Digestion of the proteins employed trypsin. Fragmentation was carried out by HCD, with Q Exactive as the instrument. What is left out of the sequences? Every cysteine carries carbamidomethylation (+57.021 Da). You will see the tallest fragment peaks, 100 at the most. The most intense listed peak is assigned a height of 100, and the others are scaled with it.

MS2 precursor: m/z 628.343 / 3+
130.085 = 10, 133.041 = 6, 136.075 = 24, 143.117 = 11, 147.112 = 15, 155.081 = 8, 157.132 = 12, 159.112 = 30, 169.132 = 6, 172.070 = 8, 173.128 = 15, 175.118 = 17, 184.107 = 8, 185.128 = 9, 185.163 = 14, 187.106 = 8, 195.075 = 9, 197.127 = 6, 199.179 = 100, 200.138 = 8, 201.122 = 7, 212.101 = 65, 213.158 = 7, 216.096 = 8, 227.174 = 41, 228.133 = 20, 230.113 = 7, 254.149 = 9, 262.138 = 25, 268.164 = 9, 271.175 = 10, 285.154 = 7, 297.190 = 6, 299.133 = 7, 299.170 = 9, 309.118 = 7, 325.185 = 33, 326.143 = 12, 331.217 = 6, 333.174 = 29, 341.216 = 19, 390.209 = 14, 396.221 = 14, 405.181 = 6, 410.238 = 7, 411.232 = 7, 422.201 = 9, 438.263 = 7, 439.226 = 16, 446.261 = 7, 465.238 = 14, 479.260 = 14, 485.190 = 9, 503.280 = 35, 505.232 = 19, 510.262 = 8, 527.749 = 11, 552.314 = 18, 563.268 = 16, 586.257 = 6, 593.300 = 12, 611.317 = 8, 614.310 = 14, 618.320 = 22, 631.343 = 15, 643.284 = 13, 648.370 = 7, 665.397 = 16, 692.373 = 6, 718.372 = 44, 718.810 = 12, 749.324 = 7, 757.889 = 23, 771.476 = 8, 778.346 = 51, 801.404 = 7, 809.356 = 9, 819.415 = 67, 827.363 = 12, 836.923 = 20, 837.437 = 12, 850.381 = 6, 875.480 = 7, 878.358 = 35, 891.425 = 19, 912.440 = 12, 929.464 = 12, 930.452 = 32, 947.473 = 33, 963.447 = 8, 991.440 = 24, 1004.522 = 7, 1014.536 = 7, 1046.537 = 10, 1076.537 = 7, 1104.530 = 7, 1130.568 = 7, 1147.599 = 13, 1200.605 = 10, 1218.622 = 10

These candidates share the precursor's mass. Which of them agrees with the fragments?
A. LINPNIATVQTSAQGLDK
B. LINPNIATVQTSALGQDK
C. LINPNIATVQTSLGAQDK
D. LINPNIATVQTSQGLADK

LINPNIATVQTSQGLADK (D).

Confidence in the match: 0.99
Fragment matches:
- 199.179: a(2)
- 819.415: y(8)
- 718.372: y(7)
- 227.174: b(2)
- 503.280: y(5)
- 947.473: y(9)
- 325.185: INP internal
- 930.452: y(9)-NH3
- 333.174: y(3)
- 262.138: y(2)
- 341.216: b(3)
- 552.314: b(5)
- 439.226: INPN internal
- 665.397: b(6)
- 631.343: y(6)
- 147.112: y(1)
- 396.221: PNIA internal
- 465.238: y(9)-H2O²⁺
- 614.310: y(6)-NH3
- 1147.599: y(11)
- 929.464: y(9)-H2O
- 326.143: NPN internal
- 1200.605: y(12)-H2O
- 1046.537: y(10)
- 130.085: y(1)-NH3
- 1218.622: y(12)
- 299.170: NIA internal
- 801.404: y(8)-H2O
- 1130.568: y(11)-NH3
- 446.261: y(4)
- 648.370: b(6)-NH3
- 438.263: b(4)